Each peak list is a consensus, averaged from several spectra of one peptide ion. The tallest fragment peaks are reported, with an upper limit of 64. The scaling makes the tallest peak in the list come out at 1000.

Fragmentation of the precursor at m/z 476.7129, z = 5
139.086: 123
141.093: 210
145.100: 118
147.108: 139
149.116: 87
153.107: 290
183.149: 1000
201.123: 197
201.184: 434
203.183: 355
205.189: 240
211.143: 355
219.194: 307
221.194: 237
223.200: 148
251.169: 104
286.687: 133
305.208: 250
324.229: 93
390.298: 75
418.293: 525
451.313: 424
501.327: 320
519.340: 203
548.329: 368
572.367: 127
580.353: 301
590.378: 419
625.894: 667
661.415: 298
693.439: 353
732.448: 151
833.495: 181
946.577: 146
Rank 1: (itraq8)-ITAIK(itraq8)DIIPILEK(itraq8)
Estimated probability: 0.99
Calculated monoisotopic mass: 2378.5280 Da
Intensity explained: 45%
Bonds covered: 7 of 12
From protein: Chaperonin 60 subunit alpha 1, chloroplastic (CPN60A1, P21238)
Order not shown by the fragments: I4-D6, I7-I10
Fragment assignments: 305.208 = cleaved tag; 324.229 = IIP internal; 390.298 = a1; 418.293 = b1; 451.313 = y1; 501.327 = b2-H2O; 519.340 = b2; 572.367 = b3-H2O; 580.353 = y2; 590.378 = b3; 625.894 = b6++; 661.415 = IK(itraq8)D internal; 693.439 = y3; 732.448 = AIK(itraq8)D internal

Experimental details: Source species: Arabidopsis thaliana. The spectra were recorded with HCD fragmentation.